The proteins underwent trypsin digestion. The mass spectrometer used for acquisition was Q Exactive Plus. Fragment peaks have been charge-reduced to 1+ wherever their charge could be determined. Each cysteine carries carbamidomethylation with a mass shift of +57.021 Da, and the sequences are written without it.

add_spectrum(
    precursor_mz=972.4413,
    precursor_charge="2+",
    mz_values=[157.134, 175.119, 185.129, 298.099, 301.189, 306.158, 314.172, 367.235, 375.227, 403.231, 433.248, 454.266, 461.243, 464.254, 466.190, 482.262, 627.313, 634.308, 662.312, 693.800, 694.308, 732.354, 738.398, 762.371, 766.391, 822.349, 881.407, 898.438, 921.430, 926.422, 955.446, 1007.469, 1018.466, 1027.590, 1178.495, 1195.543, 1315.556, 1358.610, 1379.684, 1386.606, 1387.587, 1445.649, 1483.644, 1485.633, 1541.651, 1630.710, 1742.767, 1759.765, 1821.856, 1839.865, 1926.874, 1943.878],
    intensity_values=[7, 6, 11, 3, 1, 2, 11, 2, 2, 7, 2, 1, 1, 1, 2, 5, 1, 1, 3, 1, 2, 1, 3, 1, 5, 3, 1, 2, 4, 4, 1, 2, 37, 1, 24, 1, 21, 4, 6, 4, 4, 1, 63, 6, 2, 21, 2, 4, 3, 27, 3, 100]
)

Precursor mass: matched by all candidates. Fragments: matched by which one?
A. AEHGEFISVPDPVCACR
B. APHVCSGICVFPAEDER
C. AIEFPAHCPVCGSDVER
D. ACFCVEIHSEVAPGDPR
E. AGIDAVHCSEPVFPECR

Candidate C, AIEFPAHCPVCGSDVER. For the b and y ions, the match counts are 1 for A, 2 for B, 17 for C, 1 for D and 1 for E.

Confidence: very high
Assignments:
1943.878	prec
1483.644	y_13
1018.466	y_9
1178.495	y_10
1630.710	y_14
1315.556	y_11
185.129	b_2
314.172	b_3
403.231	y_3
157.134	a_2
175.119	y_1
766.391	b_7
1759.765	y_15
926.422	b_8
822.349	y_7
738.398	a_7
662.312	y_6
298.099	int(HC)
306.158	int(PAH)
1541.651	b_14
466.190	int(PAHC)
433.248	a_4
693.800	y_12^2
461.243	b_4